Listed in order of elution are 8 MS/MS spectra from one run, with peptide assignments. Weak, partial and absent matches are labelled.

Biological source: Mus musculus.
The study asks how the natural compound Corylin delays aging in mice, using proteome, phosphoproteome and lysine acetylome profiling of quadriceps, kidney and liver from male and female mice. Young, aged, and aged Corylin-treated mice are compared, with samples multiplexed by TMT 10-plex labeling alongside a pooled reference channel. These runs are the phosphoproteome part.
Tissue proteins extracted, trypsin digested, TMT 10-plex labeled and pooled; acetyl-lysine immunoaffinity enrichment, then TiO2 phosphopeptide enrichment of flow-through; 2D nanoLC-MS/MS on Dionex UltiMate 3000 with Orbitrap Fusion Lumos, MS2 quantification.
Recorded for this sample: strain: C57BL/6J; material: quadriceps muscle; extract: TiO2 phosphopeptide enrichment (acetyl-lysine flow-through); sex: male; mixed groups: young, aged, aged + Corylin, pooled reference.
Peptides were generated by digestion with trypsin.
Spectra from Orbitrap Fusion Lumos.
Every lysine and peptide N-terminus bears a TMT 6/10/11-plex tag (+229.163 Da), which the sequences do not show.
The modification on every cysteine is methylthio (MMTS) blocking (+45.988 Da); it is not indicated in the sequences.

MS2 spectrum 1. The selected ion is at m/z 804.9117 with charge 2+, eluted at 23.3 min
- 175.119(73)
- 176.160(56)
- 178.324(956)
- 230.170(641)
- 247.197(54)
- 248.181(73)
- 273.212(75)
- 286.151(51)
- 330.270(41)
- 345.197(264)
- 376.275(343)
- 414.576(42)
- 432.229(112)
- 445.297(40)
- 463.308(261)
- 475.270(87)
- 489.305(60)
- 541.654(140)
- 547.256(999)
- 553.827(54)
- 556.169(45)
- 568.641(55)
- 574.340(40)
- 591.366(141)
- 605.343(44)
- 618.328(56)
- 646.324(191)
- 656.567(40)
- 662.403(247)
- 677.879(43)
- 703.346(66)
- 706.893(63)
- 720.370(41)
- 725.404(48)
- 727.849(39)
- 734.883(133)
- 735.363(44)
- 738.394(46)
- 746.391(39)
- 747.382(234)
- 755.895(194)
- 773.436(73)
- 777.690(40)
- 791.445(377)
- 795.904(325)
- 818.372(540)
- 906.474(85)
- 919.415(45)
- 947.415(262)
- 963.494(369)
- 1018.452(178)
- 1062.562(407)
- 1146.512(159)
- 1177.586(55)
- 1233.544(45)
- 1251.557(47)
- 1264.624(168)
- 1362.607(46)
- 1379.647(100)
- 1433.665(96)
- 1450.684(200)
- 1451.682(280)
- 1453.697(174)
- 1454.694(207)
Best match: DSDVGDEAQSK - moderate
Ions assigned:
230.170	whole tag
345.197	b1
376.275	y1
432.229	b2
445.297	y2-H2O
463.308	y2
547.256	b3
574.340	y3-NH3
591.366	y3
618.328	a4
646.324	b4
662.403	y4
703.346	b5
773.436	y5-H2O
791.445	y5
795.904	parent-H2O^2
818.372	b6
906.474	y6
919.415	a7
947.415	b7
963.494	y7
1018.452	b8
1062.562	y8
1146.512	b9
1177.586	y9
1233.544	b10
1264.624	y10

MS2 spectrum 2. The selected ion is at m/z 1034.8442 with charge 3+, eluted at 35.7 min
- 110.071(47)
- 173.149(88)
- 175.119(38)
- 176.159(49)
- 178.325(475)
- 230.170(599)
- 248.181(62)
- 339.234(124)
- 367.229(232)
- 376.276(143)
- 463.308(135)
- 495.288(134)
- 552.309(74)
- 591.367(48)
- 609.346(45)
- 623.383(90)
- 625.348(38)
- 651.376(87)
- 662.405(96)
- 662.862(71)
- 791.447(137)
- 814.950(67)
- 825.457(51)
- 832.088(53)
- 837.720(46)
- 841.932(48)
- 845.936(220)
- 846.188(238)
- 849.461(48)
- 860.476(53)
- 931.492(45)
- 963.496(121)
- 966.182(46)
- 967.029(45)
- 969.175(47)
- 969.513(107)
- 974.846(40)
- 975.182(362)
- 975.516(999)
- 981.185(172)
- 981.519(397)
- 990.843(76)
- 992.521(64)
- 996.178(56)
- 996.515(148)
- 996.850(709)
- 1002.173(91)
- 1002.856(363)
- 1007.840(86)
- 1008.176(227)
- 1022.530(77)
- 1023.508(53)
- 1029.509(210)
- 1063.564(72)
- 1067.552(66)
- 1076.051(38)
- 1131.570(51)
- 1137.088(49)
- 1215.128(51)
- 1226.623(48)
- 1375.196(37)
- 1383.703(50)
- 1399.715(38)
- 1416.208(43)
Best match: HQGVMVGMGQKDCYVGDEAQSK at M+2 - moderate; alternatively HQGVMVGMGQ[+0.9840]KDCYVGDEAQSK at M+1 - very weak
Ions assigned under the best match:
110.071	imm H
230.170	whole tag
339.234	a1
367.229	b1
376.276	y1
463.308	y2
495.288	b2
552.309	b3
591.367	y3
623.383	a4
651.376	b4
662.405	y4
791.447	y5
963.496	y7

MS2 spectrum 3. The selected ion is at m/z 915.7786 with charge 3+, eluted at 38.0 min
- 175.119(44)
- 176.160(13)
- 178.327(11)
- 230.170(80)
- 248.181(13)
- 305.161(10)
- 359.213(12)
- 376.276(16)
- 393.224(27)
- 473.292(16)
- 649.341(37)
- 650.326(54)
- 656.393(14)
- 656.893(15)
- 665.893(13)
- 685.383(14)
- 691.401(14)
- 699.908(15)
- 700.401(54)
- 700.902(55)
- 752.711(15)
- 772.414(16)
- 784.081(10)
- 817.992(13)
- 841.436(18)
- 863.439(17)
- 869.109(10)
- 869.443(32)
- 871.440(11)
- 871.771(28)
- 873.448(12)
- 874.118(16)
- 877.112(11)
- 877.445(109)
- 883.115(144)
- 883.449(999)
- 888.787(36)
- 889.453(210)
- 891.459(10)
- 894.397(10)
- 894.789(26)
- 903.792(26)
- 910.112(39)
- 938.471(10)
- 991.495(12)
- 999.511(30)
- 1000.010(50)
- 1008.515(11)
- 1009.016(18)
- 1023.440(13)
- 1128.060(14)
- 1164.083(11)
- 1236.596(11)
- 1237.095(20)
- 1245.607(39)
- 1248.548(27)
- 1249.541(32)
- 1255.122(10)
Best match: ERQESLKS[+79.9663]PEEEDQQ[+0.9840]AFR - weak; alternatively ERQESLKS[+79.9663]PEEEDQ[+0.9840]QAFR - weak
Ions assigned under the best match:
175.119	y1
230.170	whole tag
305.161	y2-NH3
359.213	b1
393.224	y3
650.326	y5
656.393	b7-H2O^2
656.893	b7-H2O^2+i
699.908	b8-H3PO4^2
772.414	b4
841.436	b5-H2O
883.115	parent-H3PO4^3
894.397	y7
938.471	y14-H3PO4^2
999.511	b13-H3PO4^2
1000.010	b13-H3PO4^2+i
1023.440	y8
1128.060	b15-H3PO4^2
1249.541	y10

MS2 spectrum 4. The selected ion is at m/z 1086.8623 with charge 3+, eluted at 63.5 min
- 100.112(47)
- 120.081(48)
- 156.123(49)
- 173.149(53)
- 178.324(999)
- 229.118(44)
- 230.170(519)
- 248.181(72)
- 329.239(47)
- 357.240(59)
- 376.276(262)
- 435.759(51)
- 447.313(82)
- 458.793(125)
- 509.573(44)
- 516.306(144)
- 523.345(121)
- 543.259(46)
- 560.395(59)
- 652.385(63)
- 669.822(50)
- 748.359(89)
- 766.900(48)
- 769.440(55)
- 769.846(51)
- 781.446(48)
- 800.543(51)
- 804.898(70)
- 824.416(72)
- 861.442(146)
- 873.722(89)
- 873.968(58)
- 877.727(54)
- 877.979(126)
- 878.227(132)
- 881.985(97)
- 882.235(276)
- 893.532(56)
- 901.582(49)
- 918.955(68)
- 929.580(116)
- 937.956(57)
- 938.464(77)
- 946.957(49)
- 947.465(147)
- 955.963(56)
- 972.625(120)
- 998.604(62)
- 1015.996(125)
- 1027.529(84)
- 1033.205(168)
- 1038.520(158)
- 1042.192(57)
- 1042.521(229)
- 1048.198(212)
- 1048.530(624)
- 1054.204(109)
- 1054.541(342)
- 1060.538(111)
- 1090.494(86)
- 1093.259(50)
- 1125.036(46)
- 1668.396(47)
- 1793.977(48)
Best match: VNKECCHGDLLECADDRAELAK at M+1 - very strong
Ions assigned:
230.170	whole tag
329.239	b1
376.276	y1
447.313	y2
458.793	y6^2
516.306	y7^2
560.395	y3
748.359	y11^2
800.543	b3
804.898	y12^2
861.442	y13^2
901.582	a4
918.955	y14^2
929.580	b4
938.464	y15-H2O^2
947.465	y15^2
1015.996	y16^2
1090.494	y17^2

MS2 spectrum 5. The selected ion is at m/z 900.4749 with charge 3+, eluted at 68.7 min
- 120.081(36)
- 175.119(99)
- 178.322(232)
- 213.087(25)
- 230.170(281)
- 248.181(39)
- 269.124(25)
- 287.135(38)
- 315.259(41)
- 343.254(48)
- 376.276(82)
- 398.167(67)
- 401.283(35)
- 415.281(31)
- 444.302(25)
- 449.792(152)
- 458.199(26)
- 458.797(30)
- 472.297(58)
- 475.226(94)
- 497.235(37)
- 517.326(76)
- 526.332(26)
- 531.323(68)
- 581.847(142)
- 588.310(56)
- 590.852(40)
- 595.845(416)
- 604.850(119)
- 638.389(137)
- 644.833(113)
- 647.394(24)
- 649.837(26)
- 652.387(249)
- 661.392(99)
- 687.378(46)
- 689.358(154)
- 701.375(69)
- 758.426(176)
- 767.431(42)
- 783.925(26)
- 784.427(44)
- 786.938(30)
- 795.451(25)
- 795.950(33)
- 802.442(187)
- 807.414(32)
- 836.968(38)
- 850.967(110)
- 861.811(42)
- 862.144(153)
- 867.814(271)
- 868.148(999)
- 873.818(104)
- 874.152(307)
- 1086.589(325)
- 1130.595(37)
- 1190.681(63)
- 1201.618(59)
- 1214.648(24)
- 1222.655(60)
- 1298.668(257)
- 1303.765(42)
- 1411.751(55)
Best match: LEKS[+79.9663]YELPDGQVITIGNER - very strong
Ions assigned:
175.119	y1
213.087	int(PD)
230.170	whole tag
287.135	y2-NH3
315.259	a1
343.254	b1
398.167	int(PDGQ)
415.281	b3^2
444.302	a2
449.792	b4-H3PO4^2
458.199	y4-NH3
472.297	b2
475.226	y4
497.235	int(PDGQV)
531.323	b5-H3PO4^2
588.310	y5
595.845	b6-H3PO4^2
644.833	b6^2
649.837	y12^2
652.387	b7-H3PO4^2
689.358	y6
701.375	b7^2
758.426	b9-H3PO4^2
784.427	y7-H2O
786.938	b10-H3PO4^2
802.442	y7
807.414	b9^2
850.967	b11-H3PO4^2
867.814	parent-H3PO4^3
1086.589	y10
1190.681	b6-H3PO4
1201.618	y11
1298.668	y12
1303.765	b7-H3PO4
1411.751	y13

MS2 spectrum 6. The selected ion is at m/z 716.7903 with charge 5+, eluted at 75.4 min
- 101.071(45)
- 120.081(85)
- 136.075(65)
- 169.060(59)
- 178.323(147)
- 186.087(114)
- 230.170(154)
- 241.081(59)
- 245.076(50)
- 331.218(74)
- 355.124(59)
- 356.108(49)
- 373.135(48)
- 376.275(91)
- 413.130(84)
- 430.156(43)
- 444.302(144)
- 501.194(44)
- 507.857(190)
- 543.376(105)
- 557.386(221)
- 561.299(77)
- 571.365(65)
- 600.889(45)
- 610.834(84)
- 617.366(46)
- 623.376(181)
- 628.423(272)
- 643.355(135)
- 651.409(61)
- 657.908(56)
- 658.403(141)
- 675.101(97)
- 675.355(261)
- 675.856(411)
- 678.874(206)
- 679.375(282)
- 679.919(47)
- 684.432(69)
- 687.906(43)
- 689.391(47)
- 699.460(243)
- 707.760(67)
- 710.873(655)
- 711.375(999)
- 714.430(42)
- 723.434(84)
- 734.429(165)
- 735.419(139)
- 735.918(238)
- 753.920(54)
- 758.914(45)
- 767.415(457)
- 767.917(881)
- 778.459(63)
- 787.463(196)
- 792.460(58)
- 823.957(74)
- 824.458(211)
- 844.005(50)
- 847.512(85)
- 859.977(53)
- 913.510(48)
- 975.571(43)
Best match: IVENLQSFNEITAM[+15.9949]TGDGVN[+0.9840]DAPALKK - very weak; alternatively IVENLQSFNEITAM[+15.9949]TGDGVNDAPALKK at M+1 - very weak; alternatively IVENLQSFN[+0.9840]EITAM[+15.9949]TGDGVNDAPALKK - very weak; alternatively IVEN[+0.9840]LQSFNEITAM[+15.9949]TGDGVNDAPALKK - very weak
Ions assigned under the best match:
101.071	imm Q
120.081	imm F
230.170	whole tag
376.275	y1
507.857	y5^2
543.376	y6^2
571.365	b3
600.889	y7^2
658.403	y8^2

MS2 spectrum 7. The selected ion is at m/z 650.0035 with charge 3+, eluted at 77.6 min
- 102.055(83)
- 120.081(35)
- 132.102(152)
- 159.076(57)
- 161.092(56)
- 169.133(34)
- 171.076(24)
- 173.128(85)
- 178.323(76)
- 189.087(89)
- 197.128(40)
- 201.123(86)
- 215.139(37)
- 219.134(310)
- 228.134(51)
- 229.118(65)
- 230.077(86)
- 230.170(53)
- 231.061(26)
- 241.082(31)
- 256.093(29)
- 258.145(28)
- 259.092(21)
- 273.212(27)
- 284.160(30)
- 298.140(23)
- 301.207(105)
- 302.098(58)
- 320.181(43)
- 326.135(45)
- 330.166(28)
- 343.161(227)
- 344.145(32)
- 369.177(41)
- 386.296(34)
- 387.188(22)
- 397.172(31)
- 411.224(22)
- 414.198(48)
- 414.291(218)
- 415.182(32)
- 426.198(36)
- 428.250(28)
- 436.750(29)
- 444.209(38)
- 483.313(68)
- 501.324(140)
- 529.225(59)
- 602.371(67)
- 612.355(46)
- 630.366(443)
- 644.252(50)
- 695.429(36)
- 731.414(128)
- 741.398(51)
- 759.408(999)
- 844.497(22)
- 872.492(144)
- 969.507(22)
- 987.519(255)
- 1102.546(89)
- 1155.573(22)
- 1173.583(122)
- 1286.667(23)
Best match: AISEELDN[+0.9840]ALNDITSL - very strong
Ions assigned:
102.055	imm E
132.102	y1
161.092	int(TS-CO)
171.076	int(TS-H2O)
189.087	int(TS)
197.128	int(IT-H2O)
201.123	y2-H2O
215.139	int(IT)
219.134	y2
228.134	int(LN)
229.118	int(LD)
230.077	int(ND)
230.170	whole tag
231.061	int(DN[+0.9840])
241.082	int(EE-H2O)
259.092	int(EE)
273.212	a1
301.207	b1
302.098	int(DN[+0.9840]A)
320.181	y3
330.166	int(ISE)
343.161	int(LND)
344.145	int(LDN[+0.9840])
386.296	a2
414.198	int(N[+0.9840]ALN)
414.291	b2
415.182	int(LDN[+0.9840]A)
444.209	int(NDIT)
483.313	b3-H2O
501.324	b3
602.371	a4
612.355	b4-H2O
630.366	b4
731.414	a5
741.398	b5-H2O
759.408	b5
844.497	a6
872.492	b6
969.507	b7-H2O
987.519	b7
1102.546	b8
1155.573	b9-H2O
1173.583	b9
1286.667	b10

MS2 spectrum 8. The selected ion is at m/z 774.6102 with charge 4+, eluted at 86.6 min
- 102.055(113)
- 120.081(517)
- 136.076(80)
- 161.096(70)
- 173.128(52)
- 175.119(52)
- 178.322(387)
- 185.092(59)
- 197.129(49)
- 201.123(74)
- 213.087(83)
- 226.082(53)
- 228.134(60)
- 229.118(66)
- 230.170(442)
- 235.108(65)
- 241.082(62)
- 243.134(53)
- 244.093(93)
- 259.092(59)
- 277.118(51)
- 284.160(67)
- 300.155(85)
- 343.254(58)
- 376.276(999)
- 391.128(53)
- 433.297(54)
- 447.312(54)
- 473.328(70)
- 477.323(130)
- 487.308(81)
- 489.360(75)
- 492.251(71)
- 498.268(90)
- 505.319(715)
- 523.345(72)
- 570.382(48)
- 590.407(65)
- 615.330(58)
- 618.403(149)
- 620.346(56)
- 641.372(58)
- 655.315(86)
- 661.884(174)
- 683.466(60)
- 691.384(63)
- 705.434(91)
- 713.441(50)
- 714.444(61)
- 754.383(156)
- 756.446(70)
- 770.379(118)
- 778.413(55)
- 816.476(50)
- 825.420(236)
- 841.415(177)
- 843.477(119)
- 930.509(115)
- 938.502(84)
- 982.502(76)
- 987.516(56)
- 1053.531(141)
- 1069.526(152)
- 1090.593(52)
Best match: LCYVALDFEQEM[+15.9949]ATAAS[+79.9663]SSSLEK at M+2 - very weak; alternatively LCYVALDFEQEM[+15.9949]ATAASS[+79.9663]SSLEK at M+2 - very weak; alternatively LCYVALDFEQEM[+15.9949]ATAASSS[+79.9663]SLEK at M+2 - very weak
Ions assigned under the best match:
102.055	imm E
120.081	imm F
136.076	imm Y
173.128	int(SL-CO)
201.123	int(SL)
229.118	int(LD)
230.170	whole tag
243.134	int(LE)
277.118	int(FE)
300.155	int(ALD)
343.254	b1
376.276	y1
487.308	y2-H2O
492.251	b2
505.319	y2
618.403	y3
655.315	b3
705.434	y4
754.383	b4
825.420	b5
938.502	b6
1053.531	b7
1090.593	y9-H3PO4